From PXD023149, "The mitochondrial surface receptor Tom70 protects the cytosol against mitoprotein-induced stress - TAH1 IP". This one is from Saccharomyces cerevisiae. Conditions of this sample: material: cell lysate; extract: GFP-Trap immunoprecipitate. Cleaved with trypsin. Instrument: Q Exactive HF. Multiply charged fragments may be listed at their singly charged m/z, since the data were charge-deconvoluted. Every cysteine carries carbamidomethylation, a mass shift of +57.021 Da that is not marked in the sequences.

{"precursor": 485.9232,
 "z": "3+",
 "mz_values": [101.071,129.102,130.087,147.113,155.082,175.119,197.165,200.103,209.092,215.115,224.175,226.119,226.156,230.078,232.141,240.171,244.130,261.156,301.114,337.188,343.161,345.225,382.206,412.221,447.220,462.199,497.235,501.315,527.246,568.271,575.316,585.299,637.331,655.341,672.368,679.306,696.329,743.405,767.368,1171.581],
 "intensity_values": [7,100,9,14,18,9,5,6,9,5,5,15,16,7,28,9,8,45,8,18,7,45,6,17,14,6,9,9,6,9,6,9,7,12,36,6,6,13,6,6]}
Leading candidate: [+43.0058]-KLNDAQAPKADNK
Assignment confidence: probable, 90%
Not ruled out: nothing close
Elemental formula: C60H102N20O22
Precursor error: +0.0 ppm
Share of listed intensity explained: 58%
Backbone bonds with an ion: 8 of 12
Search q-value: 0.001
Protein match: Immunoglobulin G-binding protein A (spa, P38507)
Annotated peaks: 147.113 is y1 +K, 261.156 is y2 +N, 447.220 is y4 +AD, 575.316 is y5 +K, 672.368 is y6 +P, 743.405 is y7 +A, 1171.581 is y11, 585.299 is b5, 129.102 is y1-H2O, 130.087 is y1-NH3, 244.130 is y2-NH3, 382.206 is b3-NH3, 497.235 is b4-NH3, 568.271 is b5-NH3, 696.329 is b6-NH3, 767.368 is b7-NH3, 301.114 is internal-NDA, 343.161 is internal-LND, 412.221 is internal-PKAD, 101.071 is immonium Q